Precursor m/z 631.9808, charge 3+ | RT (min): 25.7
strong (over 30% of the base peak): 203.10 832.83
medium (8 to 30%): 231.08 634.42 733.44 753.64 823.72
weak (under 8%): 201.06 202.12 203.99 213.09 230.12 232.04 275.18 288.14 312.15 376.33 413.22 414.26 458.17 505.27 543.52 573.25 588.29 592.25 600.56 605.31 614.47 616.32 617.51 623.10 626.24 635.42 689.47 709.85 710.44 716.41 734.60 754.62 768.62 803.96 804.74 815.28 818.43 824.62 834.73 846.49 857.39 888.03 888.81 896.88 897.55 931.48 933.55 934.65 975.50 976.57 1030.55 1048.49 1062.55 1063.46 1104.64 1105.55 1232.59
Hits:
- TEGTSGEKEEIVEETKK - very high
Modified residues: none
Formula: C78H132N20O34
Calculated mass: 1892.9215 Da
Bond coverage: 10 of 16
Peak annotations:
| m/z | ion |
|---|---|
| 832.83 | y15^2+ |
| 203.10 | a2 |
| 231.08 | b2 |
| 733.44 | y6 |
| 753.64 | y13^2+ |
| 823.72 | y15-H2O^2+ |
| 634.42 | y5 |
| 734.60 | y6 iso1 |
| 803.96 | y14^2+ |
| 275.18 | y2 |
| 376.33 | y3 |
| 1048.49 | b10 |
| 1104.64 | y9 |
| 846.49 | y7 |
| 975.50 | y8 |
| 635.42 | y5 iso1 |
| 288.14 | b3 |
| 716.41 | y6-NH3 |
| 213.09 | b2-H2O |
| 616.32 | y5-H2O |
| 1105.55 | y9 iso1 |

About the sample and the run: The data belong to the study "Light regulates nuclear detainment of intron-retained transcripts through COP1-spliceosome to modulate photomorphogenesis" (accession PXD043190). Sampled organism(s): Arabidopsis thaliana. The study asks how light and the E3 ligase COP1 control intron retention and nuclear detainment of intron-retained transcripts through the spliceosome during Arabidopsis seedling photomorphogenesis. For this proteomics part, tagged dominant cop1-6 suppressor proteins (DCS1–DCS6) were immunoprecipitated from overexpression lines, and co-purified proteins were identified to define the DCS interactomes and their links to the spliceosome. Sample conditions: genotype: DCS6 overexpression (YFP tag); treatment: immunoprecipitation bait DCS6 (YFP tag). The peptides result from digestion with trypsin. Instrument used: Orbitrap Fusion. Fragmentation used: HCD. Fragment m/z values are accurate only to about 0.5.